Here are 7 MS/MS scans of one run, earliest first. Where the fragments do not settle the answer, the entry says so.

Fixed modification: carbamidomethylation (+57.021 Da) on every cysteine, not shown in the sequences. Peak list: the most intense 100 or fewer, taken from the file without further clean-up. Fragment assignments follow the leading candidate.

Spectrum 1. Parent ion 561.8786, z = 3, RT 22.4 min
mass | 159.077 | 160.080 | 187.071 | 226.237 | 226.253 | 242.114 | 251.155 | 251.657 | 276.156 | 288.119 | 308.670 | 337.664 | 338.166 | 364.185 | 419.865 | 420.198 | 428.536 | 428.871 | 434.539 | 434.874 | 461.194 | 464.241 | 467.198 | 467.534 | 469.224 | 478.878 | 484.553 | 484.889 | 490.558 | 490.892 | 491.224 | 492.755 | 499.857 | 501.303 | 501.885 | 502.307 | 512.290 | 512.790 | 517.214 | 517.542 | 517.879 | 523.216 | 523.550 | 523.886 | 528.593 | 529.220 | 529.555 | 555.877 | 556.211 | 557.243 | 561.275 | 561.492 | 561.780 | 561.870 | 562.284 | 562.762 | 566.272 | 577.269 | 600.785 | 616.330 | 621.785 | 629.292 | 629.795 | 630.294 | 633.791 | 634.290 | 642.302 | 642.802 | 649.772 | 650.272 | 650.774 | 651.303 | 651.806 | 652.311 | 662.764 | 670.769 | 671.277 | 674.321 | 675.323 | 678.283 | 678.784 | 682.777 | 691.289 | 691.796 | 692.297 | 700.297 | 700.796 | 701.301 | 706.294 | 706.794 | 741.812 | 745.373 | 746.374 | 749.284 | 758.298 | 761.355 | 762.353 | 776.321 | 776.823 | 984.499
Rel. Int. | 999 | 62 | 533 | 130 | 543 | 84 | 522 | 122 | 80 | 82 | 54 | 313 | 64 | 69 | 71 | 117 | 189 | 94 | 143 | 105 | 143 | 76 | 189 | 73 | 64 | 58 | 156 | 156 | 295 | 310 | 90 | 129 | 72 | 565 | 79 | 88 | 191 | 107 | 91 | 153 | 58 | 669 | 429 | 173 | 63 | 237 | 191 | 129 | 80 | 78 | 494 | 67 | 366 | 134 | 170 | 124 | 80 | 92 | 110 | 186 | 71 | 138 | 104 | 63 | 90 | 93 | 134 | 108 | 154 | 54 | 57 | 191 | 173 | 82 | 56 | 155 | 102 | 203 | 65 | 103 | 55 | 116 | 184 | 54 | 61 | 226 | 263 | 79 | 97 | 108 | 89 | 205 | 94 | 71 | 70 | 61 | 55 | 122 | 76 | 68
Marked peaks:
y2 +EK 276.16
y4 +PK 501.30
y4++ 251.16
y5 +D 616.33
y5++ 308.67
y6 +E 745.37
y12++ 749.28
y12+++ 499.86
b2 +DA 187.07
b3 +T 288.12
y6-H2O++ 364.19
y8-H3PO4++ 464.24
y9-H3PO4 984.50
y9-H3PO4++ 492.76
y10-H3PO4++ 566.27
y11-H3PO4++ 649.77
y12-H3PO4++ 700.30
a2 159.08
parent-H3PO4+++ 529.22
parent-H2O+++ 555.88
a2 M+1 160.08
y4++ M+1 251.66
y4 M+1 502.31
parent-H3PO4+++ M+1 529.56
parent-H2O+++ M+1 556.21
y11-H3PO4++ M+1 650.27
y11-H3PO4++ M+2 650.77
y12-H3PO4++ M+1 700.80
y12-H3PO4++ M+2 701.30
y6 M+1 746.37
Putative IDs:
1. DATS[Phospho]M[Oxidation]GT[Phospho]VEDPKEK [99%]
Precursor error: -0.5 ppm | Explained intensity: 36% | Observed mass: 1682.614 Da

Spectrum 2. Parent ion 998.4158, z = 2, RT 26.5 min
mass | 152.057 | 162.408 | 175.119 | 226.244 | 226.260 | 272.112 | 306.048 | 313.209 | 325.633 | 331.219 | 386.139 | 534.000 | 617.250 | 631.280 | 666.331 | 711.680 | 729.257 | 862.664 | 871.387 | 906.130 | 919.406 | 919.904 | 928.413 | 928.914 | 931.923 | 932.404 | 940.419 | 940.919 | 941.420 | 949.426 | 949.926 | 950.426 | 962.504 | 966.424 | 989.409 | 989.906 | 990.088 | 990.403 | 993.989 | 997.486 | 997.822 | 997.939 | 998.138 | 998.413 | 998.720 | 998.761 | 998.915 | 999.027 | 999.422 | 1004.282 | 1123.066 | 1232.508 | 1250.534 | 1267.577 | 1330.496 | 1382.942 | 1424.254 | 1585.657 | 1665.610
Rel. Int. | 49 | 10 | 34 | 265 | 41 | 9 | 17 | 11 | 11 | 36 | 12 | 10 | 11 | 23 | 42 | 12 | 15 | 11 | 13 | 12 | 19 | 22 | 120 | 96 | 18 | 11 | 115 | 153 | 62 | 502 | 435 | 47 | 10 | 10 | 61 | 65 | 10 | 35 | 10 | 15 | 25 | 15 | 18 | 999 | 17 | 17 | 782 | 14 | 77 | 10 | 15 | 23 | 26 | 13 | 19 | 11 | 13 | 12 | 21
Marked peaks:
y1 +R 175.12
y2 +R 331.22
y5 +GYD 666.33
y10 1267.58
y15++ 871.39
b7 729.26
b12 1330.50
b15 +GYD 1665.61
y2-H2O 313.21
y10-NH3 1250.53
b7-H3PO4 631.28
b12-H3PO4 1232.51
parent-H3PO4++ 949.43
parent-H2O++ 989.41
parent++ 998.41
parent-H3PO4++ M+1 949.93
parent-H3PO4++ M+2 950.43
parent-H2O++ M+1 989.91
parent-H2O++ M+2 990.40
parent++ M+1 998.92
parent++ M+2 999.42
Putative IDs:
1. S[Phospho]SSGSRSPPYEDGYDRR [30%]
2. SSSGSRS[Phospho]PPYEDGYDRR [25%]
3. SS[Phospho]SGSRSPPYEDGYDRR [25%]
4. SSSGS[Phospho]RSPPYEDGYDRR [5%]
Observed mass: 1994.817 Da

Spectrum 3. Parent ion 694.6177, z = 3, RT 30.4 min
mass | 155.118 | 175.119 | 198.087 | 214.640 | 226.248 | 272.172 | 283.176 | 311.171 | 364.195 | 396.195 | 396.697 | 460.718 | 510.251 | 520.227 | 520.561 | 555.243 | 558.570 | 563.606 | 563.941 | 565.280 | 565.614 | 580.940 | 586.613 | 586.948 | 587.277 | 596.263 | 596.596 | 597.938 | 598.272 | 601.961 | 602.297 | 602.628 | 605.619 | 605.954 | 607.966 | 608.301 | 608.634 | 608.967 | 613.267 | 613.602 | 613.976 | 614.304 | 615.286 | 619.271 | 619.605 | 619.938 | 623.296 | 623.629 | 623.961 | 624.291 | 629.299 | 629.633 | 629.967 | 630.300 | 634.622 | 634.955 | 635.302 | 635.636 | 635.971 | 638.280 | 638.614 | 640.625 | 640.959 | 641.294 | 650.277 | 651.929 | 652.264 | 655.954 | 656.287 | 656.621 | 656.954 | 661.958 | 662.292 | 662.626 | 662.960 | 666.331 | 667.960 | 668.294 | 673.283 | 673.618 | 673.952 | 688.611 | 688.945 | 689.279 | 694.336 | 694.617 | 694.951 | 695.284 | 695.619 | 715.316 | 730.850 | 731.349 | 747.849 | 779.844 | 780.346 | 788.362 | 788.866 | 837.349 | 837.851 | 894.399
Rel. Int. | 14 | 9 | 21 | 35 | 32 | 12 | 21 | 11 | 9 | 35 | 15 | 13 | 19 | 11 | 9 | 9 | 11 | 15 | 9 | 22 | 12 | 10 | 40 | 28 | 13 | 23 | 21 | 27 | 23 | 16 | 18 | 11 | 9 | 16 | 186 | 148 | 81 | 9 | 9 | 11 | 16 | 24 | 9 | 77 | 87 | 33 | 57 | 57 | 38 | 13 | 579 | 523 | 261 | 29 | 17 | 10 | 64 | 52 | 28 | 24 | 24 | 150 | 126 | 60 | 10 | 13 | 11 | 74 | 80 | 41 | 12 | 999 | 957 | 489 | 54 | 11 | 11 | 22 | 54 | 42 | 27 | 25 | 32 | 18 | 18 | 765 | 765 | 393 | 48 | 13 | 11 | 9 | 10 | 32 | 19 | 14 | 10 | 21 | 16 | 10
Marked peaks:
y1 +R 175.12
y2 +P 272.17
y3++ +R 214.64
y6++ +SM[Oxidation]E 396.20
y7++ +E 460.72
y8++ +V 510.25
y11++ +S[Phospho]RS 715.32
y12++ +E 779.84
y13++ +D 837.35
y14+++ +I 596.26
y15+++ +S[Phospho] 651.93
y6-CH4SO++ 364.20
y11-H3PO4++ 666.33
y12-H3PO4++ 730.85
y13-H3PO4++ 788.36
b3-H3PO4 198.09
b4-H3PO4 311.17
b6-H3PO4 555.24
parent-H3PO4+++ 661.96
parent-CH4SO+++ 673.28
parent-H2O+++ 688.61
parent+++ 694.62
y6++ M+1 396.70
y14+++ M+1 596.60
y15+++ M+1 652.26
parent-H3PO4+++ M+1 662.29
parent-H3PO4+++ M+2 662.63
parent-H3PO4+++ M+3 662.96
parent-CH4SO+++ M+1 673.62
parent-CH4SO+++ M+2 673.95
parent-H2O+++ M+1 688.95
parent-H2O+++ M+2 689.28
parent+++ M+1 694.95
parent+++ M+2 695.28
parent+++ M+3 695.62
y12-H3PO4++ M+1 731.35
y12++ M+1 780.35
y13-H3PO4++ M+1 788.87
y13++ M+1 837.85
Putative IDs:
1. AGS[Phospho]IDES[Phospho]RSVESM[Oxidation]ERPR [50%]
2. AGS[Phospho]IDESRS[Phospho]VESM[Oxidation]ERPR [45%]
Observed mass: 2080.831 Da

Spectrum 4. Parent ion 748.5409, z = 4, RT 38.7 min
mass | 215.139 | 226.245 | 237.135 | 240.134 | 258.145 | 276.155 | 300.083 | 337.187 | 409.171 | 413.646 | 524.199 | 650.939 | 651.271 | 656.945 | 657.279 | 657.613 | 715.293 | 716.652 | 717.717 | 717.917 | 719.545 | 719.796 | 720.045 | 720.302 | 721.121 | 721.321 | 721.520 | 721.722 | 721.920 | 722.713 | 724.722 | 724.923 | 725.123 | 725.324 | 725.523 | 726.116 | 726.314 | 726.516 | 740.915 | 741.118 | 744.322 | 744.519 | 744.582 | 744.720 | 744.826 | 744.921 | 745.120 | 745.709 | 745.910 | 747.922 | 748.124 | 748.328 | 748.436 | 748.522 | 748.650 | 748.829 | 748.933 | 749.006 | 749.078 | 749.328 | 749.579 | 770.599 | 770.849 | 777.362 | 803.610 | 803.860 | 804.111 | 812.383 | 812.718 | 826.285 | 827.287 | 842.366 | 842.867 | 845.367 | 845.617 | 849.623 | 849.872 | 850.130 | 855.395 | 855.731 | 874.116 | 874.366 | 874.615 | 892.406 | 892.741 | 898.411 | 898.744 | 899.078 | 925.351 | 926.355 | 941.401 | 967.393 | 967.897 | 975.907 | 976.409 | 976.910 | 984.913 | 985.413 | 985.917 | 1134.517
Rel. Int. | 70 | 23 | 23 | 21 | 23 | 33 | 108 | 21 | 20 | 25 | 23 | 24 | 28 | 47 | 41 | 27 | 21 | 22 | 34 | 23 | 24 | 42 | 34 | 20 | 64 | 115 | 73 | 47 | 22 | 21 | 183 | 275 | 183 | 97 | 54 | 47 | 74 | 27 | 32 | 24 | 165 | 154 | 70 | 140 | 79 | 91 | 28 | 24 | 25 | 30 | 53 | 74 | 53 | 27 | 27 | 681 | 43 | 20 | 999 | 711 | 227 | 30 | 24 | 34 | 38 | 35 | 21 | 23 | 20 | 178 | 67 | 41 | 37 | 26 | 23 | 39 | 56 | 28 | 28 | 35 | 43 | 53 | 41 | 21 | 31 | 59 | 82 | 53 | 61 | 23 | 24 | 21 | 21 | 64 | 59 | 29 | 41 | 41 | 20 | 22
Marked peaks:
y14++ 842.37
b2 +VH 237.14
b7 826.29
b7++ 413.65
b8 +V 925.35
y16-H3PO4++ 941.40
y17-H3PO4++ 984.91
b7 M+1 827.29
y14++ M+1 842.87
b8 M+1 926.36
y17-H3PO4++ M+1 985.41
y17-H3PO4++ M+2 985.92
Putative IDs:
1. VHDDDEDVSS[Phospho]EDENETHNSNAVYYK [65%]
2. VHDDDEDVS[Phospho]SEDENETHNSNAVYYK [20%]
Observed mass: 2990.134 Da

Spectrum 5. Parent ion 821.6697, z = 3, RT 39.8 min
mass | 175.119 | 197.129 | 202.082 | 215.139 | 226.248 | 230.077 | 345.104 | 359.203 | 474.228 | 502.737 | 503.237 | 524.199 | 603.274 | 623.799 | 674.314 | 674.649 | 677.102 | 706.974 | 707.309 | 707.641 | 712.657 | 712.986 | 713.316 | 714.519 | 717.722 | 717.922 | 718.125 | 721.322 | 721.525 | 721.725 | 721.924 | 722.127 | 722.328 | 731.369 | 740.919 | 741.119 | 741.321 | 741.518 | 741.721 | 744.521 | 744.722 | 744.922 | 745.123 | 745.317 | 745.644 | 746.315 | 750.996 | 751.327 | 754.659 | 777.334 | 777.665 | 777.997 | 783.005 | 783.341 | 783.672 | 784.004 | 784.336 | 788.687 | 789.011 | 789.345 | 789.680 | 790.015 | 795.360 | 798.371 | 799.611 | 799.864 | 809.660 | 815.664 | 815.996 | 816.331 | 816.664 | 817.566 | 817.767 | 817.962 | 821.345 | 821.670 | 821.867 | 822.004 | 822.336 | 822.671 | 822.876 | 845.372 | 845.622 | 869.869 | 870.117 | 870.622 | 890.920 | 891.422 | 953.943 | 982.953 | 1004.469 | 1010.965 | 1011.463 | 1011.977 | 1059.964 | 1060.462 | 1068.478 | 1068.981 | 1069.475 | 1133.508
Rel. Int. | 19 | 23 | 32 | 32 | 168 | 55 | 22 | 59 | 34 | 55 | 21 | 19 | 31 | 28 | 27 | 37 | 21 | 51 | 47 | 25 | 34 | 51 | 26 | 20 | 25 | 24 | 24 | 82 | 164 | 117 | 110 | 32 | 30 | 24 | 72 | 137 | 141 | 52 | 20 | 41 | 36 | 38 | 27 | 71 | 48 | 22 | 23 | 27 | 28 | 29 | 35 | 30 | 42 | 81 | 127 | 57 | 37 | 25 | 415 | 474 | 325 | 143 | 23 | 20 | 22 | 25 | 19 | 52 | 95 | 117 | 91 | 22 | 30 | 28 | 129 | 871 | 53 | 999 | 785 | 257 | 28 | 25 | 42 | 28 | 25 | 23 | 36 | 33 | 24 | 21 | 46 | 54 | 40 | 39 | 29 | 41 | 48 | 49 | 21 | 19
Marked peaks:
y1 +R 175.12
y3 +SP 359.20
y4 +D 474.23
y5 +E 603.27
y6 +K 731.37
y9 +GSE 1004.47
y9++ 502.74
y10 +E 1133.51
y11++ +L 623.80
y16++ 890.92
y20+++ 706.97
y21+++ +D 745.32
b2 +ND 230.08
b3 +D 345.10
y18-H3PO4++ 953.94
y20-H3PO4++ 1010.97
y21-H3PO4++ 1068.48
a2 202.08
parent-H3PO4+++ 789.01
parent-H2O+++ 815.66
parent-NH3+++ 816.00
parent+++ 821.67
y9++ M+1 503.24
y20+++ M+1 707.31
y20+++ M+2 707.64
y21+++ M+1 745.64
parent-H3PO4+++ M+1 789.35
parent-H3PO4+++ M+2 789.68
parent-H3PO4+++ M+3 790.02
parent-NH3+++ M+1 816.33
parent-NH3+++ M+2 816.66
parent+++ M+1 822.00
parent+++ M+2 822.34
parent+++ M+3 822.67
y16++ M+1 891.42
y20-H3PO4++ M+1 1011.46
y21-H3PO4++ M+1 1068.98
y21-H3PO4++ M+2 1069.48
Putative IDs:
1. NDDGGGS[Phospho]GSKFDLEGSEKEDSPR [95%]
Precursor error: +0.1 ppm | Explained intensity: 66% | Observed mass: 2461.987 Da

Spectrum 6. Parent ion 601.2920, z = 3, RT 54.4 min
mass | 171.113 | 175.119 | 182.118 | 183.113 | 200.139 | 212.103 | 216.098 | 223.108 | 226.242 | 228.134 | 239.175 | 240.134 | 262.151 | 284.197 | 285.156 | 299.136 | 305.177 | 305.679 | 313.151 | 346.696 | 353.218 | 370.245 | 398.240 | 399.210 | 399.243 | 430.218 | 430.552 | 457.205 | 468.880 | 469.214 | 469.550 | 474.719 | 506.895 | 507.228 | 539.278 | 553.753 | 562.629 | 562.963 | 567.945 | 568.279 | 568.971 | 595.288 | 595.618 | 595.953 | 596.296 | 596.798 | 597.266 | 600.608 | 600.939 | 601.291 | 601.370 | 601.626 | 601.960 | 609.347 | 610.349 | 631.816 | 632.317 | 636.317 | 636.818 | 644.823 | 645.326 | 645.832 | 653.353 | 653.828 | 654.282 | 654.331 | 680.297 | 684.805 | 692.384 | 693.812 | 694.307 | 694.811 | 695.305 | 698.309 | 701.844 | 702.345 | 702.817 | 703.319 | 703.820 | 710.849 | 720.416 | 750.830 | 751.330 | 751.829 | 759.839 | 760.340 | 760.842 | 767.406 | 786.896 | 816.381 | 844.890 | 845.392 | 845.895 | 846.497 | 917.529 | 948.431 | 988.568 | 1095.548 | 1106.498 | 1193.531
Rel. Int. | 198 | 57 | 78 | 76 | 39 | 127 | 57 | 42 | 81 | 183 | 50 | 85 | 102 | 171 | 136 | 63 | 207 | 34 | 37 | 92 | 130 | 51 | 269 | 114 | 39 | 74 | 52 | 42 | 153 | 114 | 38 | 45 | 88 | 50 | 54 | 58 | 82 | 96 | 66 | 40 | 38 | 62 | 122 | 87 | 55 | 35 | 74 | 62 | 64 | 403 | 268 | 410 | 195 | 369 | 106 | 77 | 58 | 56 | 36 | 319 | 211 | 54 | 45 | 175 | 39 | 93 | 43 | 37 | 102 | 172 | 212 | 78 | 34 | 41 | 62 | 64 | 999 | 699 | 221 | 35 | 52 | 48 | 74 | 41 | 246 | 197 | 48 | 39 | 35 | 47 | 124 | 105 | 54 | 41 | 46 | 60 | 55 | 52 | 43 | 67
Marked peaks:
y1 +R 175.12
y2 +S 262.15
y3 +H 399.21
y5++ +PL 305.18
y8 +GTT[Phospho] 948.43
y8++ 474.72
y10 +GT 1106.50
y10++ 553.75
y11++ +S 597.27
y13++ +PN 702.82
y14++ +N 759.84
y14+++ 506.90
y15++ +L 816.38
y16++ +G 844.89
b2 +LG 171.11
b3 +L 284.20
b4 +N 398.24
b12 1193.53
y6-H3PO4 692.38
y6-H3PO4++ 346.70
y13-H3PO4++ 653.83
y13-H2O++ 693.81
y13-NH3++ 694.31
y14-H3PO4++ 710.85
y14-H2O++ 750.83
y14-NH3++ 751.33
b12-H3PO4 1095.55
a4 370.25
parent-H2O+++ 595.29
parent-NH3+++ 595.62
parent+++ 601.29
internal LN-CO 200.14
internal NP 212.10
internal GTG 216.10
internal LN 228.13
internal GLN 285.16
internal PNS 299.14
internal PNSGT 457.21
y5++ M+1 305.68
b4 M+1 399.24
y14+++ M+1 507.23
parent-NH3+++ M+1 595.95
parent+++ M+1 601.63
parent+++ M+2 601.96
y13-H3PO4++ M+1 654.33
y13-NH3++ M+1 694.81
y13++ M+1 703.32
y13++ M+2 703.82
y14-NH3++ M+1 751.83
y14++ M+1 760.34
y14++ M+2 760.84
y16++ M+1 845.39
y16++ M+2 845.90
Putative IDs:
1. LGLNPNSGTGTT[Phospho]PLHSR [98%]
Precursor error: +1.2 ppm | Explained intensity: 67% | Observed mass: 1800.854 Da

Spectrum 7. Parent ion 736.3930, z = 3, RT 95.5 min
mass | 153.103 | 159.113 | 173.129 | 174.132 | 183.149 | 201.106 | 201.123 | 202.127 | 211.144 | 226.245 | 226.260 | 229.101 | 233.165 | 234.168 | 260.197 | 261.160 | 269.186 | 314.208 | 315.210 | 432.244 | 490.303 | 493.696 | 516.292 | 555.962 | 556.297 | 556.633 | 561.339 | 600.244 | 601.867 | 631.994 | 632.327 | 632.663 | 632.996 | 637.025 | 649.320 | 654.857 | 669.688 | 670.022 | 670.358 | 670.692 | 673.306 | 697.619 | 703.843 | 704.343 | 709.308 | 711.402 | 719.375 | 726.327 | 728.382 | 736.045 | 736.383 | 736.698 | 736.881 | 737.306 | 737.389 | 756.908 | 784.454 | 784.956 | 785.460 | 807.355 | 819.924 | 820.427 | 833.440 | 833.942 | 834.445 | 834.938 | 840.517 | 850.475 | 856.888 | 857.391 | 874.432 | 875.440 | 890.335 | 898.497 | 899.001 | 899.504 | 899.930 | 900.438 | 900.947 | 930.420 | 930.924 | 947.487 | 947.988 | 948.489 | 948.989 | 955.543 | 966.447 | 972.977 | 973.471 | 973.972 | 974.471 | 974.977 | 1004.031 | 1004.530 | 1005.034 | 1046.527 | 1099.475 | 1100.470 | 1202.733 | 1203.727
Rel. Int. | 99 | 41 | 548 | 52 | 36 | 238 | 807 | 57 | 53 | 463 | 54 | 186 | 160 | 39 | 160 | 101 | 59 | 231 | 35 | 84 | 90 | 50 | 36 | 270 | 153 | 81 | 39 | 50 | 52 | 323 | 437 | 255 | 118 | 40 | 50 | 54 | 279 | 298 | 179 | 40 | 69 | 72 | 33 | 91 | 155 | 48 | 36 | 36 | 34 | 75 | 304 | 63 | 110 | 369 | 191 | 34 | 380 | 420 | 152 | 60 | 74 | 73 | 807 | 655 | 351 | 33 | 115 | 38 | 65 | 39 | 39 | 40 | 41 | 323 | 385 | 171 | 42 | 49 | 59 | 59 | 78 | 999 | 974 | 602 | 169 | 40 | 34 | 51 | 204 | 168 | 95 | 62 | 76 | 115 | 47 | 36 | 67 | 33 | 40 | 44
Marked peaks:
y2 +LK 260.20
y4 +GD 432.24
y8 840.52
y11 +PHK 1202.73
y11++ 601.87
y16++ 833.44
y18++ +PM 947.49
y18+++ 631.99
y19++ +L 1004.03
y19+++ 669.69
b2 +SL 201.12
b3 +L 314.21
y16-H3PO4++ 784.45
y18-H3PO4++ 898.50
b11-H3PO4 1004.53
a2 173.13
internal LP-CO 183.15
internal PM-CO 201.11
internal LP 211.14
internal PM 229.10
a2 M+1 174.13
b2 M+1 202.13
b3 M+1 315.21
y18+++ M+1 632.33
y18+++ M+2 632.66
y18+++ M+3 633.00
y19+++ M+1 670.02
y19+++ M+2 670.36
y19+++ M+3 670.69
y16-H3PO4++ M+1 784.96
y16-H3PO4++ M+2 785.46
y16++ M+1 833.94
y16++ M+2 834.45
y18-H3PO4++ M+1 899.00
y18-H3PO4++ M+2 899.50
y18++ M+1 947.99
y18++ M+2 948.49
y18++ M+3 948.99
y11 M+1 1203.73
Putative IDs:
1. SLLPMPGAAS[Phospho]PHKPVLVGDLK [99%]
Precursor error: -0.6 ppm | Explained intensity: 68% | Observed mass: 2206.157 Da

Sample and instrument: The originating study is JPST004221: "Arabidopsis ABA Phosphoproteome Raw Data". organism=Arabidopsis thaliana. The study tracks how the Arabidopsis phosphoproteome responds to abscisic acid over time in shoots and roots. Two-week-old wild-type Col-0 seedlings were treated with 50 µM ABA for 0, 15, 30 and 90 min, with three independent biological replicates per condition. Phosphopeptides enriched by HAMMOC (hydroxy acid-modified metal oxide chromatography); label-free quantification by data-dependent acquisition on a Q Exactive. Sample details: strain: Col-0; genotype: wild type; material: shoot; treatment: abscisic acid (ABA); dose: 50 µM; time: 90 min; extract: phosphopeptide enrichment (HAMMOC). The proteins were cleaved with trypsin. Fragmentation: HCD; instrument: Q Exactive.